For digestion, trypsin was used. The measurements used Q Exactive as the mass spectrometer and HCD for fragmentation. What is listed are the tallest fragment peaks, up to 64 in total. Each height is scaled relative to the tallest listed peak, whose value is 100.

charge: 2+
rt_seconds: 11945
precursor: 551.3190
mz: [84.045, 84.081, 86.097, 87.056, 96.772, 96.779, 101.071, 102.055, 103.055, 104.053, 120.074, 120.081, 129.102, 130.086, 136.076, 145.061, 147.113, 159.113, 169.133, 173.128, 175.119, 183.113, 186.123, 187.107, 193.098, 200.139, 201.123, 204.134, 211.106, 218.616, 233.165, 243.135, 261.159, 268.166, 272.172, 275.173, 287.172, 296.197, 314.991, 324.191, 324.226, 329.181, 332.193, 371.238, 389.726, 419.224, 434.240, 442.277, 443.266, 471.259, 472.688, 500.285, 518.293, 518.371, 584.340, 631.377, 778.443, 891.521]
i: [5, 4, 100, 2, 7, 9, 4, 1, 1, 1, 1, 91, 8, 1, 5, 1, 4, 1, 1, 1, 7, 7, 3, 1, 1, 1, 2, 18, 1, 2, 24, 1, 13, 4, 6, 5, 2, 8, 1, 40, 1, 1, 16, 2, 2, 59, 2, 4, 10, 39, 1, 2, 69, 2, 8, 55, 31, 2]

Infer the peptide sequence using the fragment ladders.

The neutral mass is 1100.623 Da for the 2+ precursor at m/z 551.3190.

y series, C-terminal residue first, counted from water plus a proton (19.018):
y1 147.113: +128.095 = K
y2 204.134: +57.021 = G
y3 275.173: +71.039 = A
y4 332.193: +57.020 = G
y5 419.224: +87.031 = S
y6 518.293: +99.069 = V
y7 631.377: +113.084 = L/I
y8 778.443: +147.066 = F
y9 891.521: +113.078 = L/I
Difference between MH+ and the last y ion: 210.11 = a gap (residues unknown)

Here is the b series, read from the N-terminus and starting from a proton (1.007):
b? 211.106: +210.099 = a gap (residues unknown)
b? 324.191: +113.085 = L/I
b? 471.259: +147.068 = F
b? 584.340: +113.081 = L/I

Partial sequence: {210.099}LFLVSGAGK. Mass does not tell L from I, so L stands for either.

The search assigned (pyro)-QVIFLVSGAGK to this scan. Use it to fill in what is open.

(pyro)-QV weighs 210.100, for the gap of 210.099.
The peptide's calculated mass is 1100.623 Da.

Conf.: confident
Peak labels: 86.097 is imm L/I; 120.081 is imm F; 518.293 is y6; 419.224 is y5; 631.377 is y7; 324.191 is b3; 471.259 is b4; 778.443 is y8; 233.165 is IF-CO internal; 204.134 is y2; 332.193 is y4; 261.159 is IF internal; 443.266 is a4; 296.197 is a3; 584.340 is b5; 129.102 is y1-H2O; 183.113 is a2; 84.045 is a1; 275.173 is y3; 147.113 is y1; 84.081 is imm K-NH3; 101.071 is imm Q; 186.123 is y2-H2O; 891.521 is y9; 500.285 is y6-H2O; 389.726 is y8++; 130.086 is y1-NH3; 187.107 is y2-NH3; 193.098 is b2-H2O; 211.106 is b2; 145.061 is SG internal